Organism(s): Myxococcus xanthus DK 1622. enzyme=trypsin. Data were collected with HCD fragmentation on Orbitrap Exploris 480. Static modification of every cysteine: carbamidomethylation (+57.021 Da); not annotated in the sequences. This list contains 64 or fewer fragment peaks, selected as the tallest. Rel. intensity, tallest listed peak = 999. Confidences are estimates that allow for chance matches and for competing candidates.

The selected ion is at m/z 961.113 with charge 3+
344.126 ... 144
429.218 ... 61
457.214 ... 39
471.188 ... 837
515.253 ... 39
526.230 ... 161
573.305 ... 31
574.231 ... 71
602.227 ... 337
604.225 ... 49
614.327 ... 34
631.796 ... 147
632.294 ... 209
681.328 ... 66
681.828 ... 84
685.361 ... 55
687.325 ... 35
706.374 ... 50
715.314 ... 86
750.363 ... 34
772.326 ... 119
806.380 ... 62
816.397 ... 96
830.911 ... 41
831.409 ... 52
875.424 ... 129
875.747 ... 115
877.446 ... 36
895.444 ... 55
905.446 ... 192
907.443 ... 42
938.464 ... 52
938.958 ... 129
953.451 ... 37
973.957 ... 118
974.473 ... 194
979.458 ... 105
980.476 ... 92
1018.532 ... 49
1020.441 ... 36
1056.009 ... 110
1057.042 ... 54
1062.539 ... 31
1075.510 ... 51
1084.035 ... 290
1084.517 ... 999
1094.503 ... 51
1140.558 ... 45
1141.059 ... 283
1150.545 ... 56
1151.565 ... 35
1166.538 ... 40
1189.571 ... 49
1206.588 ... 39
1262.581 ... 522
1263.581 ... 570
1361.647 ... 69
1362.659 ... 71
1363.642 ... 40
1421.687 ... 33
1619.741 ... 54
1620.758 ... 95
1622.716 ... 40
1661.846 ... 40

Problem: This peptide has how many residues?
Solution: Its length is 27 residues.

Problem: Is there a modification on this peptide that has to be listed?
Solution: Affirmative: cyclisation to pyroglutamate on the N-terminus.

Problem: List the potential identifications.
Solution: [Gln->pyro-Glu]-QFPDMIGYASQGGGKVPADYGWNTNPK (prob. 99%)

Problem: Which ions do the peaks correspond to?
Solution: 471.188: b(4)+ | 1263.581: y(24)++ | 1262.581: y(11)+ | 602.227: b(5)+ | 1084.035: y(21)++ | 632.294: y(11)++ isotope | 631.796: y(11)++ | 344.126: int PDM | 772.326: b(7)+ | 973.957: y(19)++ | 979.458: y(8)+ | 816.397: y(7)+ | 715.314: b(6)+ | 681.828: y(12)++ isotope | 574.231: a(5)+ | 1362.659: y(12)+ isotope | 1361.647: y(12)+ | 681.328: y(12)++ | 1619.741: b(16)+ | 938.464: y(18)++ | 831.409: y(16)++ isotope | 1094.503: y(9)+ | 1075.510: y(21)-NH3++ | 1140.558: y(22)++ | 830.911: y(16)++ | 457.214: int PDMI | 573.305: y(5)+

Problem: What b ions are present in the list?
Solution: b4, b5, b6, b7 and b16.